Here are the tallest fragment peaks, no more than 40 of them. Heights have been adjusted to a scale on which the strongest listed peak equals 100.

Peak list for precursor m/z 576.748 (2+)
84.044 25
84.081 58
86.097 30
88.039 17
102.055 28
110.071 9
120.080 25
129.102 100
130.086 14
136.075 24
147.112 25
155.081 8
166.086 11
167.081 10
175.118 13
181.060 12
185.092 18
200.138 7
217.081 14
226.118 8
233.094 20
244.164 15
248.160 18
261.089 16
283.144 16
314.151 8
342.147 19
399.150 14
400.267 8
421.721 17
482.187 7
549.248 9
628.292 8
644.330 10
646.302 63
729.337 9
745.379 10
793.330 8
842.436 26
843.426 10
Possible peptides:
1. EMVM[+15.9949]PGEDTK (very high, 99%)
Mods: oxidation on M4
Theoretical neutral mass: 1151.4839 Da
Matched intensity: 59%
Cleavages seen: 6 of 9
Organism: Mytilus edulis
Observed mass: 1151.481 Da
Fragment assignments: y(1) at 147.112, y(2) at 248.160, y(5) at 549.248, y(6) at 646.302, y(7) at 793.330, b(2) at 261.089, y(1)-H2O at 129.102, y(1)-NH3 at 130.086, y(6)-H2O at 628.292, y(7)-CH4SO at 729.337, b(3)-H2O at 342.147, a(1) at 102.055, a(2) at 233.094, int. PGED at 399.150, immonium E-H2O at 84.044, immonium K-NH3 at 84.081, immonium D at 88.039

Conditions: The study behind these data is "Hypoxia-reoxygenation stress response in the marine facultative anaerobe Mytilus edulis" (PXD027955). The origin of the sample is Mytilus edulis. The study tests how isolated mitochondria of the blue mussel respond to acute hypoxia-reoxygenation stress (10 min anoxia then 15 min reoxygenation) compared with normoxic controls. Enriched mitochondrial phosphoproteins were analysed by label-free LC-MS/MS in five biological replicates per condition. Experimental condition: material: digestive gland mitochondria; extract: phosphoprotein enrichment; treatment: normoxic control. Digestion: trypsin. MS instrument: Q Exactive.